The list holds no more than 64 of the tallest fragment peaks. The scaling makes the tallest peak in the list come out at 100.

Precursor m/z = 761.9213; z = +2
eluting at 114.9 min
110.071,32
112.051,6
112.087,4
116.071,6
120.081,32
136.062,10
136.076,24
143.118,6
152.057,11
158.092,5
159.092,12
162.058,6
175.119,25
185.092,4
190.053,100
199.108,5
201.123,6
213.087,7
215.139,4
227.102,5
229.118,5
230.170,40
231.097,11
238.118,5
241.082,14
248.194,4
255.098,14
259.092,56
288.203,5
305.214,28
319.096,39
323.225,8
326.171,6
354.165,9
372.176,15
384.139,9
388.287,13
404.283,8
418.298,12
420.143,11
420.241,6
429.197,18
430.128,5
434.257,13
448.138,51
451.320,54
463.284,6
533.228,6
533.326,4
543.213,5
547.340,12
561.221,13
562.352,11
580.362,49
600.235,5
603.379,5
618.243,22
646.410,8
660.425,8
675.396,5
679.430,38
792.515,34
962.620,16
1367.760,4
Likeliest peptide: (+42.01)-M(+15.99)EEIGILVEK(+304.21)
How sure: 99%
Theoretical neutral mass: 1521.8285 Da
Mass error: -0.3 ppm
Backbone bonds with an ion: 9 of 9
From protein: 26S proteasome regulatory subunit 6B (PSMC4, P43686)
Location: 1-10
Observed mass: 1521.828 Da
Fragment assignments: y1 (451.32); y2 (580.36); y3 (679.43); y4 (792.52); y6 (962.62); b1 (190.05); b2 (319.10); b3 (448.14); b4 (561.22); b5 (618.24); y2-H2O (562.35); b2-CH4SO (255.10); b3-CH4SO (384.14); b3-H2O (430.13); b4-H2O (543.21); b5-H2O (600.24); a1 (162.06); a3 (420.14); a4 (533.23); VE-CO internal (201.12); VE internal (229.12); EE-CO internal (231.10); EE-H2O internal (241.08); EE internal (259.09); EEI-H2O internal (354.17); EEI internal (372.18); EEIG internal (429.20); intact tag (305.21)

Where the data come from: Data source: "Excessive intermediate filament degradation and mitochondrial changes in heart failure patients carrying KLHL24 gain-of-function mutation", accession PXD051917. Derived from Homo sapiens. The sample was digested using trypsin. MS instrument: Orbitrap Exploris 480 | fragmentation: HCD.